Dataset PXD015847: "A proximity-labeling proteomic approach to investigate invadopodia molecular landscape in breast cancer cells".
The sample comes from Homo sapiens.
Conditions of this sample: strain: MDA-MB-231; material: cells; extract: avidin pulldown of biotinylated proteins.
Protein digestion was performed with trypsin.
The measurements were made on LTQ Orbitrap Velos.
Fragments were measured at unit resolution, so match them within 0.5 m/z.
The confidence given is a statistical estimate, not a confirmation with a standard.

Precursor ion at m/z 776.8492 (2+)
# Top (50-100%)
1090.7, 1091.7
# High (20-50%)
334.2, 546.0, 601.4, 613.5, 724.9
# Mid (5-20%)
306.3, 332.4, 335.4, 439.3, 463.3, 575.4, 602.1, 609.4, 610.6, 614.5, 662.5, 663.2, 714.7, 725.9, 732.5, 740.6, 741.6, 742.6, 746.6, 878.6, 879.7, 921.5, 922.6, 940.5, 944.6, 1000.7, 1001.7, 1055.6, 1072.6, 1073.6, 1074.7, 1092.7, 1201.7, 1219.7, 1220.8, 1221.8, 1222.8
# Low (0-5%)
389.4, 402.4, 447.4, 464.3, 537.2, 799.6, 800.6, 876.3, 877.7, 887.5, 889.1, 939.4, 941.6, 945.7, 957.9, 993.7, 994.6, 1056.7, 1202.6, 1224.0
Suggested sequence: FWEPDDSTKDGQK (confidence 99%)
Mods: none; Molecular formula: C68H97N17O25; Bond coverage: 8 of 12; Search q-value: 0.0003
Fragment matches: 306.3 -> a2, 332.4 -> y3, 334.2 -> b2, 447.4 -> y4, 463.3 -> b3, 464.3 -> b3 iso1, 546.0 -> y10^2+, 575.4 -> y5, 601.4 -> y11-H2O^2+, 610.6 -> y11^2+, 746.6 -> y7-NH3, 877.7 -> b7, 878.6 -> y8, 879.7 -> y8 iso1, 993.7 -> y9, 1072.6 -> y10-H2O, 1090.7 -> y10, 1091.7 -> y10 iso1, 1201.7 -> y11-H2O, 1219.7 -> y11, 1220.8 -> y11 iso1